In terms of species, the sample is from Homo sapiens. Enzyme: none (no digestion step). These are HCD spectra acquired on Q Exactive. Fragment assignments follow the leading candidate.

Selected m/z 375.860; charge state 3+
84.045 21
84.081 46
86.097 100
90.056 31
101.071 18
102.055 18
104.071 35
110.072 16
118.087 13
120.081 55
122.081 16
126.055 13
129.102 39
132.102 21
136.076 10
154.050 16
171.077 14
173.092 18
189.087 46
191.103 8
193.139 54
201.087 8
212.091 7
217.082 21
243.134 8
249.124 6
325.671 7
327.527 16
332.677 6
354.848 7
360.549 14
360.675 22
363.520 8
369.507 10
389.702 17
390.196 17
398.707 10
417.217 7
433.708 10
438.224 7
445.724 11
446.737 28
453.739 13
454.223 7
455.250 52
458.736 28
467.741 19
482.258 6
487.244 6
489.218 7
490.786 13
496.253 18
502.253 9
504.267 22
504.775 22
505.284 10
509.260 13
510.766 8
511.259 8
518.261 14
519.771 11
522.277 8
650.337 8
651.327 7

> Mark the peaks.
84.045,Imm-E-H2O
86.097,Imm-L/I
101.071,Imm-Q
102.055,Imm-E
110.072,Imm-H
132.102,y1
189.087,a2
217.082,b2
243.134,y2-NH3
332.677,y5-NH3 2+
360.675,b6-H2O 2+
389.702,y6-H2O 2+
390.196,y6-NH3 2+
398.707,y6 2+
433.708,b7 2+
446.737,y7-NH3 2+
455.250,y7 2+
510.766,y8-H2O 2+
511.259,y8-NH3 2+
519.771,y8 2+
522.277,int LDRH

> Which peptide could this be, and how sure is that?
SELDRHQQL - 99%

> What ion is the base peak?
The signal at m/z 86.097 corresponds to Imm-L/I, namely the immonium ion of leucine or isoleucine.

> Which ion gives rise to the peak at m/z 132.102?
Peak at m/z 132.102, assigned y1: the last residue (L), charge 1+.

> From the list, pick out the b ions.
b2 and b7.

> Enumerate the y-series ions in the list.
y1, y6, y7 and y8.